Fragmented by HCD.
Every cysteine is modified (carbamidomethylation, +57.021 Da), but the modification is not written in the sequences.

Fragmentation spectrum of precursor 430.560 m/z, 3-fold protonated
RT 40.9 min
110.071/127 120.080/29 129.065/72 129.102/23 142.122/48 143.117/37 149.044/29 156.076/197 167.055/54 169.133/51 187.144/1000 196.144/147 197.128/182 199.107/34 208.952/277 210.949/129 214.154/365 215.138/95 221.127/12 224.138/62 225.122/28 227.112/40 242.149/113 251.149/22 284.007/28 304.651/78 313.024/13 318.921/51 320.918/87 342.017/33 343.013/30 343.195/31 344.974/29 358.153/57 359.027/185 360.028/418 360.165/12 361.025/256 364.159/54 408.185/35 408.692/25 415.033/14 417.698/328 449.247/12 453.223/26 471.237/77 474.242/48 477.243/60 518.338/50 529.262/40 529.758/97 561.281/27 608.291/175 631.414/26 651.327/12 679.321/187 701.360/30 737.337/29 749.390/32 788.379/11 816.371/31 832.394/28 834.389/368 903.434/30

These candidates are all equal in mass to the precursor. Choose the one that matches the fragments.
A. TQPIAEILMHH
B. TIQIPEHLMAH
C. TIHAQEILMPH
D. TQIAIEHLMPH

Candidate B, TIQIPEHLMAH.

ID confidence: 99%
Marked peaks: {"110.07": "H immonium", "156.08": "y1", "187.14": "a2", "197.13": "b2-H2O", "214.15": "int. IQ-CO", "215.14": "b2", "227.11": "y2", "242.15": "int. IQ", "251.15": "int. HL", "304.65": "y5^2", "343.20": "b3", "358.15": "y3", "360.17": "y6-H2O^2", "364.16": "int. PEH", "408.69": "y7-H2O^2", "417.70": "y7^2", "453.22": "y4-H2O", "471.24": "y4", "474.24": "y8^2", "477.24": "int. IPEH", "529.26": "y9-H2O^2", "529.76": "y9-NH3^2", "608.29": "y5", "679.32": "int. PEHLMA", "737.34": "y6", "816.37": "y7-H2O", "834.39": "y7"}